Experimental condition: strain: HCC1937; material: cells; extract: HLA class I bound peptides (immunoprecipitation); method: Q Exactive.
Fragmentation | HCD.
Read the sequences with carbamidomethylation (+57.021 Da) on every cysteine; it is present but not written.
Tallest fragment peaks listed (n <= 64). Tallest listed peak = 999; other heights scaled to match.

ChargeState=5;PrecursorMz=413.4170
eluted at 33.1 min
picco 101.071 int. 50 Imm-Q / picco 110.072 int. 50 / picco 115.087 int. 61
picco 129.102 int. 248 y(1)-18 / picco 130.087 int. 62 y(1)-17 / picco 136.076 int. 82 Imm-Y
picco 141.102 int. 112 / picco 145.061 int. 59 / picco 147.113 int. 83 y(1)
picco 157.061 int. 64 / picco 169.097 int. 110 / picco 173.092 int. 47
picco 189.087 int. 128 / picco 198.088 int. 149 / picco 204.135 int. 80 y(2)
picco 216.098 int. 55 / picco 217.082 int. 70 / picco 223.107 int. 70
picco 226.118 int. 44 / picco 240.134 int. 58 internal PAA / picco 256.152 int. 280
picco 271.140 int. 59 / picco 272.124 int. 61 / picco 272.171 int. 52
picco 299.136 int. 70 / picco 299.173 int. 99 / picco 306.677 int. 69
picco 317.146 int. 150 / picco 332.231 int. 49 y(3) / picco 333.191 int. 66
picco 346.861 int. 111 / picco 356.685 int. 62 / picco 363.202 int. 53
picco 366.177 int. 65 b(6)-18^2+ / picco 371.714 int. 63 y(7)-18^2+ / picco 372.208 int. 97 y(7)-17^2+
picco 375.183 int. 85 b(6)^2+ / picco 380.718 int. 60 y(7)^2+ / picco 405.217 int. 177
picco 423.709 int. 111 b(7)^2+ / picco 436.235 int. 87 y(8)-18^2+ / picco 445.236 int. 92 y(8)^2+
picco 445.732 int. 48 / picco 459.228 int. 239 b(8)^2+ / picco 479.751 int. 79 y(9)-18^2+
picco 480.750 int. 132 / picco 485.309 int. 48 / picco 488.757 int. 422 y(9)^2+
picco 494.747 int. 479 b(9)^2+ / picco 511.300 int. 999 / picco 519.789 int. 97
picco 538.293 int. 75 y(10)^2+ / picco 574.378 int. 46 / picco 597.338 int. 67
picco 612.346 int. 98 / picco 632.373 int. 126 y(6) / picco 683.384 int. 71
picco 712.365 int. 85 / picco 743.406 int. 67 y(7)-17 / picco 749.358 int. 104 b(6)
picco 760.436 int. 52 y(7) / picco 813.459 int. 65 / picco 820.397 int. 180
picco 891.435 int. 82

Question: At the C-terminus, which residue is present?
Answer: The residue is lysine (K).

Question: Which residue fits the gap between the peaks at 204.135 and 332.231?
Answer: The spacing comes out at 128.096. That corresponds to lysine (K), residue mass 128.095.

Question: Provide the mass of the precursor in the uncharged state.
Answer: A neutral mass of 2062.049 Da follows from (m/z − 1.00728) × 5.

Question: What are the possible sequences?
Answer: GRDKYEPAAVSEQGDKKGK
Est. probability: 0.99

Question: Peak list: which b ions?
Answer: b6, b7, b8 and b9.

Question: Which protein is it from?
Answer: Sodium/potassium-transporting ATPase subunit alpha-1 (ATP1A1, P05023), residues 6 to 24.

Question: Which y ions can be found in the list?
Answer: y1, y2, y3, y6, y7, y8, y9 and y10.

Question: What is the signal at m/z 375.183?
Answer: The identity of the m/z 375.183 peak is b(6)^2+: the first 6 residues (GRDKYE), charge 2+.